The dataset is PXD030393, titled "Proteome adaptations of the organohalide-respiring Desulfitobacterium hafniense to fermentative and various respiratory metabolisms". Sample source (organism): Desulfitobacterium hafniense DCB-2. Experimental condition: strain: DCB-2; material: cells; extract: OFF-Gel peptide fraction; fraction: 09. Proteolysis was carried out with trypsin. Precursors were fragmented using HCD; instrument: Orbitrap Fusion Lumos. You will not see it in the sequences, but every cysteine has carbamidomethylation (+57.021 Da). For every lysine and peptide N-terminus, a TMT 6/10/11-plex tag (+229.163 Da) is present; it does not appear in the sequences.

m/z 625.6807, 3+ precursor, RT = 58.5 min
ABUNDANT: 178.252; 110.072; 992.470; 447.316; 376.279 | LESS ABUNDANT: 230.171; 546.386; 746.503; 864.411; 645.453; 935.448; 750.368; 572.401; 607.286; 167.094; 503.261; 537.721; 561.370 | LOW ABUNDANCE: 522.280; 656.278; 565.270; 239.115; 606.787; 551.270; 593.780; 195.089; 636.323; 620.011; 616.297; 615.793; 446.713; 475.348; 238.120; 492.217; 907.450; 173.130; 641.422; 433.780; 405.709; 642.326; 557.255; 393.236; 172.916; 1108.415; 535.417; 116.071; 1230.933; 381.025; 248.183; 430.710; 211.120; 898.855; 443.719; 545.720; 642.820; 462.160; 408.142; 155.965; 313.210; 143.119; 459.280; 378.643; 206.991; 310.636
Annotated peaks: 110.072 [imm. H] | 167.094 [internal GH-CO] | 195.089 [internal GH] | 211.120 [internal HT-CO] | 230.171 [whole tag] | 239.115 [internal HT] | 376.279 [y(1)+] | 393.236 [b(1)+] | 447.316 [y(2)+] | 522.280 [b(2)+] | 546.386 [y(3)+] | 565.270 [b(9)++] | 606.787 [b(10)-H2O++] | 615.793 [b(10)++] | 616.297 [b(10)++ isotope] | 620.011 [p-NH3+++] | 636.323 [b(4)+] | 645.453 [y(4)+] | 746.503 [y(5)+] | 750.368 [b(5)+] | 864.411 [b(6)+] | 907.450 [a(7)+] | 935.448 [b(7)+] | 992.470 [b(8)+]
Best hit: YQ[+0.9840]GGNNAGHTVVAK (99%)
Share of listed intensity explained: 58% | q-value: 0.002 | Protein's organism: Desulfitobacterium hafniense | Observed mass: 1874.020 Da | Order not shown by the fragments: none